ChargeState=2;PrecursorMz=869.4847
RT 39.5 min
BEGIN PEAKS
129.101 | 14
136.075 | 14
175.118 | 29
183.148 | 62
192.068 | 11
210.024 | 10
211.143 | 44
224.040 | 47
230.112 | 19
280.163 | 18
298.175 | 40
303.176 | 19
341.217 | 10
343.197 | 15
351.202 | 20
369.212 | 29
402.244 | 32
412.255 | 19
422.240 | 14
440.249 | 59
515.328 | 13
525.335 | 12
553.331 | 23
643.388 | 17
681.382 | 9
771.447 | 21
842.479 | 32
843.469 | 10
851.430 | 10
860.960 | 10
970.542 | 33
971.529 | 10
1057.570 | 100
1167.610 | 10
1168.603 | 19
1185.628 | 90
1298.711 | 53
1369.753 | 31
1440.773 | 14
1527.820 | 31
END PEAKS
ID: PLSAALQTQAQNIVQR [secure, 99%]
Mods: none
Calculated mass: 1736.9533 Da
Matched intensity: 78%
Bond coverage: 10 of 15
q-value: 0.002
Specificity: one end was not made by the enzyme
Matched peaks:
y1: 175.118
a2: 183.148
b2: 211.143
int(QT): 230.112
b3-H2O: 280.163
b3: 298.175
y2: 303.176
a4: 341.217
int(LQT): 343.197
b4-H2O: 351.202
b4: 369.212
y3: 402.244
a5: 412.255
b5-H2O: 422.240
b5: 440.249
y4: 515.328
a6: 525.335
b6: 553.331
precursor-NH3++: 860.960
y9: 1057.570
y10-H2O: 1167.610
y10-NH3: 1168.603
y10: 1185.628
y11: 1298.711
y12: 1369.753
y13: 1440.773
y14: 1527.820

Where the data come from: The protease used was trypsin. The data come from Q Exactive HF.